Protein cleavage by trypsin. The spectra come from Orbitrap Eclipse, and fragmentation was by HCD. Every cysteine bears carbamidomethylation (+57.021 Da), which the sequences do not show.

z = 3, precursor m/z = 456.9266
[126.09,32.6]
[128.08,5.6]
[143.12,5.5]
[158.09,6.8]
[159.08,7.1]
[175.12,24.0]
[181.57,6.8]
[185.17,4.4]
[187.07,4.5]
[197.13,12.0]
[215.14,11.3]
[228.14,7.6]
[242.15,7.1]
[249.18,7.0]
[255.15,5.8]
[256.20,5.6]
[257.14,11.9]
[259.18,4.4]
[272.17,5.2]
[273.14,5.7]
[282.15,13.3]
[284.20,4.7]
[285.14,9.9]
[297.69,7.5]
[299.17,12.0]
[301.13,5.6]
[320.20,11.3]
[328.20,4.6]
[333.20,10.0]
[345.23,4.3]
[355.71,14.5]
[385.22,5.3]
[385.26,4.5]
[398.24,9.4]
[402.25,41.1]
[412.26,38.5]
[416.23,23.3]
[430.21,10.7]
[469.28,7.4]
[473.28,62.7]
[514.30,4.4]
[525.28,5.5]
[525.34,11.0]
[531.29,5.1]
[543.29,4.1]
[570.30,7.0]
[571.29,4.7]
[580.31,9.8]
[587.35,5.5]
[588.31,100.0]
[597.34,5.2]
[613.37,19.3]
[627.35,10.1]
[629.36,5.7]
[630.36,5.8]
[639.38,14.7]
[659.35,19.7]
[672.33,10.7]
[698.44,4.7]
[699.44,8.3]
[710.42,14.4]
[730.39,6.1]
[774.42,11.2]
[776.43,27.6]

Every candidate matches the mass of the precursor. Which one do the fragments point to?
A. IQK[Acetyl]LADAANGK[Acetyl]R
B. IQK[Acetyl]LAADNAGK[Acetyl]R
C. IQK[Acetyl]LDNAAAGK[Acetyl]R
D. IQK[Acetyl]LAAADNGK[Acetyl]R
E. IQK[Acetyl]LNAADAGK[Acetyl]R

Selected: E, IQK[Acetyl]LNAADAGK[Acetyl]R.

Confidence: probable
Assigned peaks:
588.31 y(5)
473.28 y(4)
402.25 y(3)
412.26 b(3)
126.09 K(ac)-17 immonium
175.12 y(1)
659.35 y(6)
639.38 b(5)
355.71 b(6)^2+
710.42 b(6)
299.17 int QK[Acetyl]
320.20 b(5)^2+
525.34 b(4)
398.24 int K[Acetyl]LN
228.14 int LN
469.28 int K[Acetyl]LNA
159.08 int AD-28
242.15 b(2)
570.30 y(5)-18
158.09 y(1)-17
730.39 y(7)
256.20 int K[Acetyl]L-28
143.12 K(ac) immonium
385.22 y(3)-17
284.20 int K[Acetyl]L
571.29 y(5)-17
328.20 y(2)-17
187.07 int AD
345.23 y(2)